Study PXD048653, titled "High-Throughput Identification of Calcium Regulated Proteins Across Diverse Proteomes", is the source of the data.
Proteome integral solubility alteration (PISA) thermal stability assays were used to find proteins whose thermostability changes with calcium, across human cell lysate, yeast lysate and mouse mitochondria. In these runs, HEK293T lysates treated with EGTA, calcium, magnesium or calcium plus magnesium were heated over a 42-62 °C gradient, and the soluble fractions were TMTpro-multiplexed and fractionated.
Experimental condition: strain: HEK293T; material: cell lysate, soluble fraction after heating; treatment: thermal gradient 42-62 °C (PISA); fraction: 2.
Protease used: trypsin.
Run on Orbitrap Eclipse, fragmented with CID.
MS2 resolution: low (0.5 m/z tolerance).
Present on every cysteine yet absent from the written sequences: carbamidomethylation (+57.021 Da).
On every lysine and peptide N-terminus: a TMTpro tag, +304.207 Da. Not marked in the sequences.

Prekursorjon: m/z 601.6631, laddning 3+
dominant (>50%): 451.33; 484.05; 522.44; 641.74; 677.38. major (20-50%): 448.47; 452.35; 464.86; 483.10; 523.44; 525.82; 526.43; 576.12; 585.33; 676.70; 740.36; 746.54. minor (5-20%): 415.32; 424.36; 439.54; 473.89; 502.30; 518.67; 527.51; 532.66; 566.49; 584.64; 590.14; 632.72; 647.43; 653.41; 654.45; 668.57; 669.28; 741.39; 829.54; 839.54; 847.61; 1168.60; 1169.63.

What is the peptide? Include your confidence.
FEEQGASDLAK
Conf.: high

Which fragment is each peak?
424.36,a1
439.54,b5-18^2
448.47,b5^2
451.33,y1
484.05,b6^2
522.44,y2
523.44,y2 M+1
576.12,b8-18^2
641.74,b9^2
676.70,y10^2 or b10^2
1168.60,b8

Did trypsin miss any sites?
No, none.

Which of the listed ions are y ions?
y1 and y2.